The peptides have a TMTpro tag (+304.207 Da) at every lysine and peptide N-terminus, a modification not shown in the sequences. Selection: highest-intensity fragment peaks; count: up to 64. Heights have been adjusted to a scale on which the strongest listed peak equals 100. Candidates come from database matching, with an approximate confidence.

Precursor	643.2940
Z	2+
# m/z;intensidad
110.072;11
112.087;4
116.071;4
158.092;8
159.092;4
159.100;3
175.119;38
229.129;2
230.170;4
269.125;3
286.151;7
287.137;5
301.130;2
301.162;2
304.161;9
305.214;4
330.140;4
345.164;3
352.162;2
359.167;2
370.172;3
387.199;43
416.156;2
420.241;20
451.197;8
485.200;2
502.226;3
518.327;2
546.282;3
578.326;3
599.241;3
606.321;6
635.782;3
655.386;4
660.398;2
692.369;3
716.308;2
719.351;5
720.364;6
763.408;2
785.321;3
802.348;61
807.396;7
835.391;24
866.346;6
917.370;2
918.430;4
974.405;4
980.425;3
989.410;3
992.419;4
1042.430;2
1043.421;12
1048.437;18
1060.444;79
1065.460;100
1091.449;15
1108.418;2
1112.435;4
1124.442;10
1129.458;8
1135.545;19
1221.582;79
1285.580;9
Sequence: DWNDM[Oxidation]ER
Est. probability: 99%
Modified residues: oxidation on M5 | Chemical formula: C47[13C]7H81N13[15N]2O19S | Mass error: +0.4 ppm | Share of listed intensity explained: 39% | Order taken from the database: none
Fragment ions: y6-CH4SO (802.348), y3-CH4SO (387.199), y1 (175.119), b4 (835.391), b1 (420.241), prec (1285.580), y2 (304.161), y1-NH3 (158.092), y3 (451.197), a4 (807.396), y2-H2O (286.151), y6 (866.346), b3 (720.364), b2 (606.321), y2-NH3 (287.137), Imm-W (159.092), Imm-R-NH3 (112.087), tag ion (305.214), b5-CH4SO (918.430), a3 (692.369), a2 (578.326), y4-CH4SO (502.226), int. WND (416.156)

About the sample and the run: The sample is from Homo sapiens. The study seeks molecular signatures of myocardial recovery (reverse remodeling) after left ventricular assist device support in heart failure. Paired pre- and post-LVAD myocardial samples from responders and non-responders, plus non-failing control hearts, were profiled by RNA-seq and TMT proteomics and phosphoproteomics, with follow-up in rodent cardiomyocytes and engineered heart tissues. Peptides were generated by digestion with trypsin. Mass spectrometer: Q Exactive HF-X. The software merged each recognised isotope cluster into one peak at charge 1.